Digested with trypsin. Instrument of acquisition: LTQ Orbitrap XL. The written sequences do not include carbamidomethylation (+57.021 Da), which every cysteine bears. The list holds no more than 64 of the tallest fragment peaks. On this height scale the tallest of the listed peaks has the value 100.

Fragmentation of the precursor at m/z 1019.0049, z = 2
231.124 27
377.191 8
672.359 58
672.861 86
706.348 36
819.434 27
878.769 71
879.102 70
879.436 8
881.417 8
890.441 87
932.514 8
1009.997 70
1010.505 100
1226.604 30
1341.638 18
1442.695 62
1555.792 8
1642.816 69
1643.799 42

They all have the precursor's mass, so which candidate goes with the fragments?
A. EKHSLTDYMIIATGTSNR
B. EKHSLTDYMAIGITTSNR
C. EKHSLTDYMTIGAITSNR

Answer: A
The number of matched b and y ions is 9 for A, 7 for B and 7 for C.

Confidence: near certain
Ions assigned: 377.191 -> b3-H2O+, 706.348 -> y7+, 819.434 -> y8+, 881.417 -> y16-H2O++, 890.441 -> y16++, 932.514 -> y9+, 1009.997 -> precursor-H2O++, 1010.505 -> precursor-NH3++, 1226.604 -> y11+, 1341.638 -> y12+, 1442.695 -> y13+, 1555.792 -> y14+, 1642.816 -> y15+, 1643.799 -> b15-H2O+